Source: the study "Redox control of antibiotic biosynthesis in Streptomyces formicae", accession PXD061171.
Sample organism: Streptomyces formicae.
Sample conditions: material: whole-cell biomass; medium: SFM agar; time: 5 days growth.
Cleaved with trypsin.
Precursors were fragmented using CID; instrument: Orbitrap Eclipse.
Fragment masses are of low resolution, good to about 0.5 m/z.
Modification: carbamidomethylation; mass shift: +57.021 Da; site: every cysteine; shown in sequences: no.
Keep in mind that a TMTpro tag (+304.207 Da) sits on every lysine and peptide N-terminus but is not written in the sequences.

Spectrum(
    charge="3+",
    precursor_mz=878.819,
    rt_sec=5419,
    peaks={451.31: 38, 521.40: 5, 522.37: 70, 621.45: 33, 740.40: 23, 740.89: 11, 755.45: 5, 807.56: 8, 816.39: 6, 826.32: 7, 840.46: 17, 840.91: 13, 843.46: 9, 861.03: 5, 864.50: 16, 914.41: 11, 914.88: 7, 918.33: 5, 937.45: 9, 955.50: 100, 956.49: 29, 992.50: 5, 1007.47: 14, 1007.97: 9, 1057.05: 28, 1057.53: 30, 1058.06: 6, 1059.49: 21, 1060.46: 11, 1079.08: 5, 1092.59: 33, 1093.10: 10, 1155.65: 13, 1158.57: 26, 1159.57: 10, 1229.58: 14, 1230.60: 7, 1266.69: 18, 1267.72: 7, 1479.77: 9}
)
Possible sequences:
- YGVMSIPTLNVYQGGEVAK [secure, 99%]
Calculated monoisotopic mass: 2633.4384 Da | Bond coverage: 10 of 18 | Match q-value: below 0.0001 | Protein's organism: Streptomyces formicae | Precursor neutral mass: 2633.435 Da | Order taken from the database: Y1-M4, S5-I6, P7-L9, N10-V11, G15-E16
Explained peaks:
m/z 451.31: y1
m/z 522.37: y2
m/z 621.45: y3
m/z 740.40: b11²⁺
m/z 755.45: b4
m/z 807.56: y5
m/z 840.46: y13²⁺
m/z 864.50: y6
m/z 914.41: b14²⁺
m/z 937.45: b6-H2O
m/z 955.50: b6
m/z 956.49: b6 M+1
m/z 992.50: y7
m/z 1007.47: b16²⁺
m/z 1057.53: b17²⁺
m/z 1092.59: b18²⁺
m/z 1155.65: y8
m/z 1266.69: b9
m/z 1267.72: b9 M+1
m/z 1479.77: b11